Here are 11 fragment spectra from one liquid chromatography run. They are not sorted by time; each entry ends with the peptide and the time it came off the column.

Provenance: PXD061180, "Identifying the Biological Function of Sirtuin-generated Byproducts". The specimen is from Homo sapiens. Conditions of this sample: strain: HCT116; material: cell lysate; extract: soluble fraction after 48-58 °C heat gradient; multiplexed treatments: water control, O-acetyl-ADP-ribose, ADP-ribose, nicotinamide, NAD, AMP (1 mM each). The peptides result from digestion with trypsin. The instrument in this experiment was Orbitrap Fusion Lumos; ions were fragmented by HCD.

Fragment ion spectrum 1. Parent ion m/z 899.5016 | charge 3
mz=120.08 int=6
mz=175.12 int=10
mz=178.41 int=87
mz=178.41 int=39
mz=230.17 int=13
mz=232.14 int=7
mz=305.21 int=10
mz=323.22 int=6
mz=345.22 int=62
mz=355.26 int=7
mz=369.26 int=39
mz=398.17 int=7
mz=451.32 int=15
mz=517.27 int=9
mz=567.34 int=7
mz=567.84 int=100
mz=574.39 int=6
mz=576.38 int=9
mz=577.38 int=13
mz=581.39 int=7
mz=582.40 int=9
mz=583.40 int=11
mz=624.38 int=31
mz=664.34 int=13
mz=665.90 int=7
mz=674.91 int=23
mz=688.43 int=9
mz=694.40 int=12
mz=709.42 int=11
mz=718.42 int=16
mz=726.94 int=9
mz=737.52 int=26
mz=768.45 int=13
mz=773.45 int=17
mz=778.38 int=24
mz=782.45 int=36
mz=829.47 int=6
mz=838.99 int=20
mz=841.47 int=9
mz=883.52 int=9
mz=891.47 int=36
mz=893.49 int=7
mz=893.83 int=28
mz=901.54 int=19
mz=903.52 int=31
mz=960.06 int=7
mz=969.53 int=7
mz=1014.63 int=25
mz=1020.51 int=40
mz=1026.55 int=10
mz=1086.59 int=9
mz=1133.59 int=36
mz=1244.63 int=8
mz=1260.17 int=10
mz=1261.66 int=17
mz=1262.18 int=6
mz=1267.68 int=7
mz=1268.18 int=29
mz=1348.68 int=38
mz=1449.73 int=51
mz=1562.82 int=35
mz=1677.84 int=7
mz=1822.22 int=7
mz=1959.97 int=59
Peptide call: [+304.2071]-K[+304.2071]PANDITSQLEINFGDLGR - firm
Annotation: 175.12: y1; 232.14: y2; 345.22: y3; 517.27: y5; 664.34: y6; 778.38: y7; 891.47: y8; 1020.51: y9; 1133.59: y10; 1261.66: y11; 1348.68: y12; 1449.73: y13; 1562.82: y14; 1677.84: y15; 1959.97: y18; 737.52: b1; 369.26: b1^2; 567.84: b5^2; 624.38: b6^2; 674.91: b7^2; 718.42: b8^2; 782.45: b9^2; 838.99: b10^2; 903.52: b11^2; 960.06: b12^2; 1244.63: y11-NH3; 665.90: b7-H2O^2; 709.42: b8-H2O^2; 773.45: b9-H2O^2; 893.49: precursor-H2O^3; 893.83: precursor-NH3^3; 398.17: int. PAND; 120.08: imm. F; 305.21: cleaved tag
Retention time: 82.6 min

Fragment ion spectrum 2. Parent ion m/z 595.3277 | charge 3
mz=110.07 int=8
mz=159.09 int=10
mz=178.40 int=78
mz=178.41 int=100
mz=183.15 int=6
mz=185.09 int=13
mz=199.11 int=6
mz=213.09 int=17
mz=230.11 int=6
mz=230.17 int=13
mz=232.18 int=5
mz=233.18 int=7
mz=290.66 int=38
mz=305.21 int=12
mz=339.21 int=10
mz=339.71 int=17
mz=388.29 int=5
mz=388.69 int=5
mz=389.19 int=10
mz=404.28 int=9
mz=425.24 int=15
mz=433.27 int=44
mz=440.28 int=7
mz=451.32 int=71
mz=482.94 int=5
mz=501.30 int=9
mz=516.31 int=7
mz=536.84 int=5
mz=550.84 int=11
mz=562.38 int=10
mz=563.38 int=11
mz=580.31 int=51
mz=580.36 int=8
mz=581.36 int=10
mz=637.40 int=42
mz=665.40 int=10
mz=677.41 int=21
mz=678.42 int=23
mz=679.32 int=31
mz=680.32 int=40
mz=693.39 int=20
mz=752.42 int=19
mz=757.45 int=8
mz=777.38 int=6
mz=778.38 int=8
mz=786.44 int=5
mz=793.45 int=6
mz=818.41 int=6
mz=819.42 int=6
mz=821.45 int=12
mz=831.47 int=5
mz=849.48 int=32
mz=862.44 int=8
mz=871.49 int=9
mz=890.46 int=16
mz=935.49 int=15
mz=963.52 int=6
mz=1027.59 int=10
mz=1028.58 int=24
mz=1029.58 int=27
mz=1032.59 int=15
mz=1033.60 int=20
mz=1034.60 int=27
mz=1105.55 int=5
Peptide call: [+304.2071]-QM[+15.9949]LQNPDWK[+304.2071] - firm
Annotation: 451.32: y1; 637.40: y2; 752.42: y3; 849.48: y4; 425.24: y4^2; 963.52: y5; 433.27: b1; 580.31: b2; 693.39: b3; 821.45: b4; 935.49: b5; 831.47: y4-H2O; 516.31: b2-CH4SO; 757.45: b4-CH4SO; 871.49: b5-CH4SO; 665.40: a3; 159.09: imm. W; 305.21: cleaved tag
Retention time: 23.5 min

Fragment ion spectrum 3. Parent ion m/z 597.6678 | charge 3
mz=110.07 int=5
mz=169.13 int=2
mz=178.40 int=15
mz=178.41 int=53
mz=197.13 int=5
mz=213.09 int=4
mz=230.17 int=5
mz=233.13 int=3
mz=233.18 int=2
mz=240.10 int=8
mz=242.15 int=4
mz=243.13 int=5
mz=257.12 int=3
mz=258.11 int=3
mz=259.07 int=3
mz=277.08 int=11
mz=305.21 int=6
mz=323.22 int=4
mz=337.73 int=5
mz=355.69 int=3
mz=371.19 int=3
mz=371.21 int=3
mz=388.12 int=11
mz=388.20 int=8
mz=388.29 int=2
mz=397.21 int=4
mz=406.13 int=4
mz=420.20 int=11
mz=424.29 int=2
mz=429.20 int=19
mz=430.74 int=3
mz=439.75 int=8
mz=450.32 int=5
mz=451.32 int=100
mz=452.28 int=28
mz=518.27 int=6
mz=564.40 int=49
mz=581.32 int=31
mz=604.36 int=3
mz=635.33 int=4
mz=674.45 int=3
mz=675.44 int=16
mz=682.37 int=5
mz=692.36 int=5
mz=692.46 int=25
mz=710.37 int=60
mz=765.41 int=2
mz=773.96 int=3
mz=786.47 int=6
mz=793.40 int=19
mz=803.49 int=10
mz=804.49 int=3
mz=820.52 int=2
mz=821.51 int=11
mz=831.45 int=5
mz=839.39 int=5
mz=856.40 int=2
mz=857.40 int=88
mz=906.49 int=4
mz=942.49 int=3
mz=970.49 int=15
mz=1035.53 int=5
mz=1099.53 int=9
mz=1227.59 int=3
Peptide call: [+304.2071]-FEEM[+15.9949]IQ[+0.9840]QIK[+304.2071] - firm
Annotation: 451.32: y1; 564.40: y2; 692.46: y3; 821.51: y4; 452.28: b1; 581.32: b2; 710.37: b3; 857.40: b4; 970.49: b5; 1099.53: b6; 1227.59: b7; 674.45: y3-H2O; 675.44: y3-NH3; 803.49: y4-H2O; 804.49: y4-NH3; 692.36: b3-H2O; 793.40: b4-CH4SO; 839.39: b4-H2O; 906.49: b5-CH4SO; 1035.53: b6-CH4SO; 424.29: a1; 682.37: a3; 942.49: a5; 242.15: int. QI; 243.13: int. IQ[+0.9840]; 258.11: int. Q[+0.9840]Q; 259.07: int. EM[+15.9949]-H2O; 277.08: int. EM[+15.9949]; 371.19: int. IQ[+0.9840]Q; 388.12: int. EEM[+15.9949]-H2O; 406.13: int. EEM[+15.9949]; 305.21: cleaved tag
Retention time: 50.7 min

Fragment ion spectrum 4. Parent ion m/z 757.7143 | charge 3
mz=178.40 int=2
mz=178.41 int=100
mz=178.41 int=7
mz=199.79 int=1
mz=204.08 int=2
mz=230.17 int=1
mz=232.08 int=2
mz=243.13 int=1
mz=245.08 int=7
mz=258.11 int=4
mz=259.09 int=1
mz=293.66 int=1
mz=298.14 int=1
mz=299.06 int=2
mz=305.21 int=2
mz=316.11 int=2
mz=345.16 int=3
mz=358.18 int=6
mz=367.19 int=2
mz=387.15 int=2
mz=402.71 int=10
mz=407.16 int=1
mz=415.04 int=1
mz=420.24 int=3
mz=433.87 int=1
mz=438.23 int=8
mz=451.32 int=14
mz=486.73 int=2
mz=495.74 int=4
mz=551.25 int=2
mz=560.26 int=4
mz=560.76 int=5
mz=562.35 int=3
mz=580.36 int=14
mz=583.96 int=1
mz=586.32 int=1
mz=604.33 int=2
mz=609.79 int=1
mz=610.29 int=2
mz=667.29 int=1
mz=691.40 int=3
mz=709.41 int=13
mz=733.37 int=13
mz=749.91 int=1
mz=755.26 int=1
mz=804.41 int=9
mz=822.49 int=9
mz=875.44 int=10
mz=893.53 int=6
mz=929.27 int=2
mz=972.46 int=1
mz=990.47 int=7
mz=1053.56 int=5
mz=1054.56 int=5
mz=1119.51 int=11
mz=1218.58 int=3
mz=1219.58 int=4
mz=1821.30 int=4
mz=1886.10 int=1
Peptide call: [+304.2071]-S[+27.9949]PSEAADEVC[+57.0215]ALEEK[+304.2071] - good
Annotation: 451.32: y1; 580.36: y2; 709.41: y3; 822.49: y4; 893.53: y5; 1053.56: y6; 420.24: b1; 604.33: b3; 733.37: b4; 804.41: b5; 875.44: b6; 990.47: b7; 1119.51: b8; 1218.58: b9; 562.35: y2-H2O; 691.40: y3-H2O; 586.32: b3-H2O; 972.46: b7-H2O; 258.11: int. AAD; 316.11: int. ADE; 345.16: int. C[+57.0215]AL; 387.15: int. EAAD; 305.21: cleaved tag; 1054.56: y6 iso1; 1219.58: b9 iso1
Retention time: 45.7 min

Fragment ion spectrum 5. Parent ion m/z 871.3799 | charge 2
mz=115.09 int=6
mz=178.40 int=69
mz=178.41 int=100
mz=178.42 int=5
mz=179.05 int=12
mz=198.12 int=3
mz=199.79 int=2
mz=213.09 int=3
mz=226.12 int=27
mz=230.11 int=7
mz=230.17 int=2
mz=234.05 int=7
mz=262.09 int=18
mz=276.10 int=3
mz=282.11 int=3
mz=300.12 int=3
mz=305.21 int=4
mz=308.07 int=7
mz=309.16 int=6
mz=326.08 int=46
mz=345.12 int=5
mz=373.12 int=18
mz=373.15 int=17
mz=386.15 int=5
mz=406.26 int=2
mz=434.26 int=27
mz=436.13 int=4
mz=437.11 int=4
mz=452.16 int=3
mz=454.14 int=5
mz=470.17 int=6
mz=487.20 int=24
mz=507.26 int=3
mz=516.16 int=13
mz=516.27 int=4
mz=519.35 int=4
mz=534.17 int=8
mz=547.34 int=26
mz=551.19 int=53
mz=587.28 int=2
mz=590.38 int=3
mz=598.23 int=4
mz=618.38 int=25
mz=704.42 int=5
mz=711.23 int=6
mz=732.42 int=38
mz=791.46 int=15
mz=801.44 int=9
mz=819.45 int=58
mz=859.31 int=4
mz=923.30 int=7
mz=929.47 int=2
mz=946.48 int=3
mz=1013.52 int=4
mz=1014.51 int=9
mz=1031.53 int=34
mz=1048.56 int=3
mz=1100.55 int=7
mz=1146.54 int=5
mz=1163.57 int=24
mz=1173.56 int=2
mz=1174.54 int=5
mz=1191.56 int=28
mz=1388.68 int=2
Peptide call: [+304.2071]-ELANSPDC[+57.0215]PQM[+15.9949]C[+57.0215] - firm
Annotation: 179.05: y1; 326.08: y2; 454.14: y3; 551.19: y4; 711.23: y5; 923.30: y7; 434.26: b1; 547.34: b2; 618.38: b3; 732.42: b4; 819.45: b5; 1031.53: b7; 1191.56: b8; 262.09: y2-CH4SO; 308.07: y2-H2O; 436.13: y3-H2O; 437.11: y3-NH3; 487.20: y4-CH4SO; 534.17: y4-NH3; 859.31: y7-CH4SO; 801.44: b5-H2O; 1013.52: b7-H2O; 1014.51: b7-NH3; 1173.56: b8-H2O; 1174.54: b8-NH3; 406.26: a1; 519.35: a2; 590.38: a3; 704.42: a4; 791.46: a5; 1163.57: a8; 198.12: int. PQ-CO; 213.09: int. PD; 226.12: int. PQ; 276.10: int. QM[+15.9949]; 282.11: int. SPD-H2O; 300.12: int. SPD; 373.12: int. PDC[+57.0215]; 373.15: int. PQM[+15.9949]; 386.15: int. C[+57.0215]PQ; 470.17: int. PDC[+57.0215]P; 598.23: int. PDC[+57.0215]PQ; 305.21: cleaved tag
Retention time: 14.0 min

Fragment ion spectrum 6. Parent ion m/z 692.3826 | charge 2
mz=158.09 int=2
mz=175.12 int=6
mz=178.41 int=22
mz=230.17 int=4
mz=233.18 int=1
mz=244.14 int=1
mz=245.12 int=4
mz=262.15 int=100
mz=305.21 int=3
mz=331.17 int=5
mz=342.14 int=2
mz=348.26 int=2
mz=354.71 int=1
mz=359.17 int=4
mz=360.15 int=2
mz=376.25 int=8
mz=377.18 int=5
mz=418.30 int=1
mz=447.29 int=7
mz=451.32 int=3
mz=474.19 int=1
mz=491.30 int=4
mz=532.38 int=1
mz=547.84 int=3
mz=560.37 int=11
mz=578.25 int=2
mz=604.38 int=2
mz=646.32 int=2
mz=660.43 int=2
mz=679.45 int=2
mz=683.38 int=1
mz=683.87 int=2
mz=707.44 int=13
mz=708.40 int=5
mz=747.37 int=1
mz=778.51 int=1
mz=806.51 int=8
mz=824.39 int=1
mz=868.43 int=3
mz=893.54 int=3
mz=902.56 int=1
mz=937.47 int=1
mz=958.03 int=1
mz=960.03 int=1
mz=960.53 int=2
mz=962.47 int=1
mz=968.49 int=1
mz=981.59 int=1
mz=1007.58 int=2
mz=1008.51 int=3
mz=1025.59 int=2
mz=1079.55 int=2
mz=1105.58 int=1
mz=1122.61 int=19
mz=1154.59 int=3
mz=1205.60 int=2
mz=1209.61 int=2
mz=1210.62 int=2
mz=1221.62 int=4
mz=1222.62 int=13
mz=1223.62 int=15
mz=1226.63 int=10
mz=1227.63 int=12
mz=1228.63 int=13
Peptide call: [+304.2071]-AALFVSNN[+0.9840]SR - firm
Annotation: 175.12: y1; 262.15: y2; 377.18: y3; 578.25: y5; 824.39: y7; 937.47: y8; 1008.51: y9; 376.25: b1; 447.29: b2; 560.37: b3; 707.44: b4; 806.51: b5; 893.54: b6; 1007.58: b7; 1122.61: b8; 158.09: y1-NH3; 244.14: y2-H2O; 245.12: y2-NH3; 359.17: y3-H2O; 360.15: y3-NH3; 474.19: y4-NH3; 1105.58: b8-NH3; 348.26: a1; 532.38: a3; 679.45: a4; 778.51: a5; 683.38: precursor-H2O^2; 683.87: precursor-NH3^2; 305.21: cleaved tag
Retention time: 27.5 min

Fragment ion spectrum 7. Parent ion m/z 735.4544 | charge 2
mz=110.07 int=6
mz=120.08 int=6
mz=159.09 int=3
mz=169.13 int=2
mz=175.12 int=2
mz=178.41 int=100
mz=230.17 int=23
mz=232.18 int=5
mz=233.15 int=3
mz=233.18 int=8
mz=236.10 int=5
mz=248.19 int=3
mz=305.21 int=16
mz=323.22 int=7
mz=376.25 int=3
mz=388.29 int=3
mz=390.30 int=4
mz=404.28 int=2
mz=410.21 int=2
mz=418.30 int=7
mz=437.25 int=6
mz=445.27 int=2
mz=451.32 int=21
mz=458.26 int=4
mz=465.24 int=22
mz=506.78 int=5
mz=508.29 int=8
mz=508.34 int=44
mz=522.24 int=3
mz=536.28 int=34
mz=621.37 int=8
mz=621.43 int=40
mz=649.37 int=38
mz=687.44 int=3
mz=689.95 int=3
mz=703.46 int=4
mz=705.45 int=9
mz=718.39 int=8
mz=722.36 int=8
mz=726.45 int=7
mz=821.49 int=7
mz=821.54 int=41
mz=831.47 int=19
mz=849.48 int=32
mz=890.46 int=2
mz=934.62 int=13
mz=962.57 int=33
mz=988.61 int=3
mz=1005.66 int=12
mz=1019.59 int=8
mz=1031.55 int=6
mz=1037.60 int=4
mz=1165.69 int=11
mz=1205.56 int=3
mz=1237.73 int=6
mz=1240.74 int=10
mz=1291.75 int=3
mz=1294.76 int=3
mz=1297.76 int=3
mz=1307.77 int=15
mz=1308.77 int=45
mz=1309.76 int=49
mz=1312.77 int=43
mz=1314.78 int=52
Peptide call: [+304.2071]-C[+57.0215]AISILGK[+304.2071] - firm
Annotation: 451.32: y1; 508.34: y2; 621.43: y3; 821.54: y5; 934.62: y6; 1005.66: y7; 465.24: b1; 536.28: b2; 649.37: b3; 849.48: b5; 962.57: b6; 1019.59: b7; 718.39: b4-H2O; 831.47: b5-H2O; 437.25: a1; 508.29: a2; 621.37: a3; 821.49: a5; 726.45: precursor-H2O^2; 305.21: cleaved tag
Retention time: 53.5 min

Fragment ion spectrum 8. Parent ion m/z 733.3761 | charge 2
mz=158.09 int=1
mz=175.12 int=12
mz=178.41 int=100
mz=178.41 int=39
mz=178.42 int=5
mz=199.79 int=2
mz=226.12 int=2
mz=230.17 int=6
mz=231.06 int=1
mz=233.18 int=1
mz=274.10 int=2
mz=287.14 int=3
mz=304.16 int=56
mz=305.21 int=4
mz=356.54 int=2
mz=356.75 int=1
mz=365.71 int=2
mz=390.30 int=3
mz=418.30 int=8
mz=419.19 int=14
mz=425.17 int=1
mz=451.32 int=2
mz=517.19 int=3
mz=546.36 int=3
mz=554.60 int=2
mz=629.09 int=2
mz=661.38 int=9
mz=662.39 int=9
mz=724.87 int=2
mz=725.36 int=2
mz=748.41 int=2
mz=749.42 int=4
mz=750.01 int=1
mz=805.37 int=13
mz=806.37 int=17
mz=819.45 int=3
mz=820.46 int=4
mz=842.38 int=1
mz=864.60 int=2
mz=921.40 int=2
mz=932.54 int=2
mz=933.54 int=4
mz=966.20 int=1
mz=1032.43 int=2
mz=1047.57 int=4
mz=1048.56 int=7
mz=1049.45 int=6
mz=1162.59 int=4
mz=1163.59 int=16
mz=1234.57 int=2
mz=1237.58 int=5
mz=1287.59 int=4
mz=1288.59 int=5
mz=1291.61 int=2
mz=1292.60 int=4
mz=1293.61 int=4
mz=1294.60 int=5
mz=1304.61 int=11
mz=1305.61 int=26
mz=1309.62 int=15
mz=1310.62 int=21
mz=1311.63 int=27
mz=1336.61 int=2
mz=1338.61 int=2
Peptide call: [+304.2071]-LQDSALDDER - firm
Annotation: 175.12: y1; 304.16: y2; 419.19: y3; 805.37: y7; 418.30: b1; 546.36: b2; 661.38: b3; 748.41: b4; 819.45: b5; 932.54: b6; 1047.57: b7; 1162.59: b8; 158.09: y1-NH3; 287.14: y2-NH3; 517.19: y4-NH3; 390.30: a1; 274.10: int. DSA; 305.21: cleaved tag
Retention time: 17.6 min

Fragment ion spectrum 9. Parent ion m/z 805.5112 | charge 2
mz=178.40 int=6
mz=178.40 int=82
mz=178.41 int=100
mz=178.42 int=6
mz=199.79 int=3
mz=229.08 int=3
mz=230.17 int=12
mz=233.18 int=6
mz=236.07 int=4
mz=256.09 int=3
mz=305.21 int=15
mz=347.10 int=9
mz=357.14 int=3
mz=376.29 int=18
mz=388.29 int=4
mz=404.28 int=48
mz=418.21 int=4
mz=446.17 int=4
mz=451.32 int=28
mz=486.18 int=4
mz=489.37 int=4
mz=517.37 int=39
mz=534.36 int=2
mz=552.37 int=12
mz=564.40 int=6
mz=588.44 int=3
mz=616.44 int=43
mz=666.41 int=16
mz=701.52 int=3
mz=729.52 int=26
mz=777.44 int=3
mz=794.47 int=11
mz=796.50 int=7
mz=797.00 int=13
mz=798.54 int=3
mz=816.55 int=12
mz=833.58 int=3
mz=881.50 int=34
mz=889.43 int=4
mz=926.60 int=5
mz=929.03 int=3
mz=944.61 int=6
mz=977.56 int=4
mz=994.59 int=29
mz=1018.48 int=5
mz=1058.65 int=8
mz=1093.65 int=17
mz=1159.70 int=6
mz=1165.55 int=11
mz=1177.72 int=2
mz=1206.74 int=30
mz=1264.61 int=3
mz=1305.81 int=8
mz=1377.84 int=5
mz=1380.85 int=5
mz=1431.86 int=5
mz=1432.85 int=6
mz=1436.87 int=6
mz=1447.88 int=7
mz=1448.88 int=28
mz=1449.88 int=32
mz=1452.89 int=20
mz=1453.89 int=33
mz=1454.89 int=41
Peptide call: [+304.2071]-VLVLSQNTK[+304.2071] - firm
Annotation: 451.32: y1; 552.37: y2; 666.41: y3; 794.47: y4; 881.50: y5; 994.59: y6; 1093.65: y7; 1206.74: y8; 404.28: b1; 517.37: b2; 616.44: b3; 729.52: b4; 816.55: b5; 944.61: b6; 1058.65: b7; 1159.70: b8; 534.36: y2-H2O; 777.44: y4-NH3; 977.56: y6-NH3; 798.54: b5-H2O; 926.60: b6-H2O; 376.29: a1; 489.37: a2; 588.44: a3; 701.52: a4; 796.50: precursor-H2O^2; 797.00: precursor-NH3^2; 305.21: cleaved tag
Retention time: 43.7 min

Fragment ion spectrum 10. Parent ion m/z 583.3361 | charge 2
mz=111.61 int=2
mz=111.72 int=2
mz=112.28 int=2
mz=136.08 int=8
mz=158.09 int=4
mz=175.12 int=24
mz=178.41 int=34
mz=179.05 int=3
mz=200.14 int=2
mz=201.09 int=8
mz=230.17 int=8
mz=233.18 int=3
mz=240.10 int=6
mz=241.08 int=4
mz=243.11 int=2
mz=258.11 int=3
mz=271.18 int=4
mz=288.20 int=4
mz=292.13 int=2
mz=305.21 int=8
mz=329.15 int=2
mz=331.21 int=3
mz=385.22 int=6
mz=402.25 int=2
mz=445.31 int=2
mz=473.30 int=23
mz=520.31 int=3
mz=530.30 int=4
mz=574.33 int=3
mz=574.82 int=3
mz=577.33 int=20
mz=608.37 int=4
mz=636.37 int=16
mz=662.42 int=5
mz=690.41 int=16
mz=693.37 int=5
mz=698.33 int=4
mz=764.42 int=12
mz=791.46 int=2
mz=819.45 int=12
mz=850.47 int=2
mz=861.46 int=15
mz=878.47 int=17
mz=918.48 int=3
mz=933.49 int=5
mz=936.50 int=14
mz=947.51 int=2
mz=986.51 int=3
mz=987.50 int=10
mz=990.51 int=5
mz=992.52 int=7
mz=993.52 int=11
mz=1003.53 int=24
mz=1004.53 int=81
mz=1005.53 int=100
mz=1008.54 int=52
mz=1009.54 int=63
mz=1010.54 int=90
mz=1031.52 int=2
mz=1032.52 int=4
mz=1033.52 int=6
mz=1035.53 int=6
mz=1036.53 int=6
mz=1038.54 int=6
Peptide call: [+304.2071]-PAYQNLR - firm
Annotation: 175.12: y1; 288.20: y2; 402.25: y3; 530.30: y4; 693.37: y5; 473.30: b2; 636.37: b3; 764.42: b4; 878.47: b5; 158.09: y1-NH3; 271.18: y2-NH3; 385.22: y3-NH3; 445.31: a2; 608.37: a3; 850.47: a5; 574.33: precursor-H2O^2; 574.82: precursor-NH3^2; 136.08: imm. Y; 305.21: cleaved tag
Retention time: 12.8 min

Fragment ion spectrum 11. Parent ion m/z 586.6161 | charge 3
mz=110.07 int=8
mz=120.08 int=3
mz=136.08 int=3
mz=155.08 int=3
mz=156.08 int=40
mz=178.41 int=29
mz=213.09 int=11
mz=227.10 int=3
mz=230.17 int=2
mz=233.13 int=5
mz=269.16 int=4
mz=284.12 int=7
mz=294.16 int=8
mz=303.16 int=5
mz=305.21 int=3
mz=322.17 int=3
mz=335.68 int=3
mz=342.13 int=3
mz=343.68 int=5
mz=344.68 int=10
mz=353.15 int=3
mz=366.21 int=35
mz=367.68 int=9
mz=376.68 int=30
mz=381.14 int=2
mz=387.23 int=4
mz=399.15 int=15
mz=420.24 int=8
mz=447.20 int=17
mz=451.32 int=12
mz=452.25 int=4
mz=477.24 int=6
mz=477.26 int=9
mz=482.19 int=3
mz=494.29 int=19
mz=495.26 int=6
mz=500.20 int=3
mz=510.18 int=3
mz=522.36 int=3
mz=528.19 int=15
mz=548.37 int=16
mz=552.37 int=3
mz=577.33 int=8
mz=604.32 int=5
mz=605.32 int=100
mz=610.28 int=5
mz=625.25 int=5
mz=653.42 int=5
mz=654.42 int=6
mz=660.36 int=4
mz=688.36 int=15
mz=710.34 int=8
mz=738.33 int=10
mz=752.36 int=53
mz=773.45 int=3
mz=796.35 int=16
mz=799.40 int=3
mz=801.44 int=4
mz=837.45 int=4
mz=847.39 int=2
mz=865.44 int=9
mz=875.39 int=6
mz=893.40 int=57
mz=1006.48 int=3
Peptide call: [+304.2071]-DGQM[+15.9949]LPGEDEPLH - firm
Annotation: 156.08: y1; 269.16: y2; 366.21: y3; 495.26: y4; 610.28: y5; 796.35: y7; 893.40: y8; 447.20: y8^2; 1006.48: y9; 420.24: b1; 477.26: b2; 605.32: b3; 752.36: b4; 865.44: b5; 477.24: y4-H2O; 875.39: y8-H2O; 688.36: b4-CH4SO; 801.44: b5-CH4SO; 577.33: a3; 837.45: a5; 155.08: int. PG; 227.10: int. EP; 284.12: int. PGE; 342.13: int. DEP; 399.15: int. PGED; 528.19: int. PGEDE; 625.25: int. PGEDEP; 110.07: imm. H; 305.21: cleaved tag
Retention time: 18.8 min